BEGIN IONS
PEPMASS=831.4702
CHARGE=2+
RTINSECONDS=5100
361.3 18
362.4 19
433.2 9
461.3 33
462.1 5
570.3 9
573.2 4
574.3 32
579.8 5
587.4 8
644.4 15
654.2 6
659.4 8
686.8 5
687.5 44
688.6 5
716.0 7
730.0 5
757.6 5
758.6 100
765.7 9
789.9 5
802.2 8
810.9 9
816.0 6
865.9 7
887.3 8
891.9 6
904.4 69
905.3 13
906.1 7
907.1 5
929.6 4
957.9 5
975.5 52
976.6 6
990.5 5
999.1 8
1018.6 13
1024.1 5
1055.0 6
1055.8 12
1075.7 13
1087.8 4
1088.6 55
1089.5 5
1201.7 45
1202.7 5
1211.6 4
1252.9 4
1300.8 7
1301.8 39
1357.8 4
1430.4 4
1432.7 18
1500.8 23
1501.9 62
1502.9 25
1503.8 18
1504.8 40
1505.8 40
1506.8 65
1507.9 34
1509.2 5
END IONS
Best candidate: [TMTpro]-GVILAPYGPEWR
Match confidence: very strong, 99%
Lower-ranked matches: none close
PTMs: a TMTpro tag on the N-terminus; Calculated monoisotopic mass: 1660.9262 Da; Error: -0.2 ppm; Explained intensity: 55%; Cleavages seen: 8 of 11; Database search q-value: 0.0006; Protein match: Cytochrome P450 2D26 (Cyp2d26, Q8CIM7); Protein's organism: Mus musculus; Observed mass: 1660.926 Da
Peak identities: {"y2+": 361.3, "b1+": 362.4, "a2+": 433.2, "b2+": 461.3, "y4-NH3+": 570.3, "b3+": 574.3, "y4+": 587.4, "y5+": 644.4, "a4+": 659.4, "b4+": 687.5, "b4+ iso1": 688.6, "b5+": 758.6, "y7+": 904.4, "y7+ iso1": 905.3, "y8+": 975.5, "y8+ iso1": 976.6, "b7+": 1018.6, "b8+": 1075.7, "y9+": 1088.6, "y9+ iso1": 1089.5, "y10+": 1201.7, "y10+ iso1": 1202.7, "y11+": 1300.8, "b10+": 1301.8}

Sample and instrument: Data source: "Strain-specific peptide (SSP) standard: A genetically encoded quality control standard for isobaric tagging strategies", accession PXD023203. Derived from Mus musculus. Mouse liver proteins digested with trypsin, peptides labelled with TMTpro 16-plex, pooled 1:1 across channels, C18 SPE; Orbitrap Eclipse LC-MS with hrMS2, SPS-MS3 or RTS-MS3 acquisition, with or without FAIMS. Experimental condition: material: liver; mixed channels: liver from 8 mouse strains (129S1/SvImJ, A/J, C57BL/6J, CAST/EiJ, NOD/ShiLtJ, NZO/HlLtJ, PWK/PhJ, WSB/EiJ). The proteins were cleaved with trypsin. Instrument = Orbitrap Eclipse; fragmentation = CID. Low-resolution MS/MS; allow 0.5 m/z on fragment masses.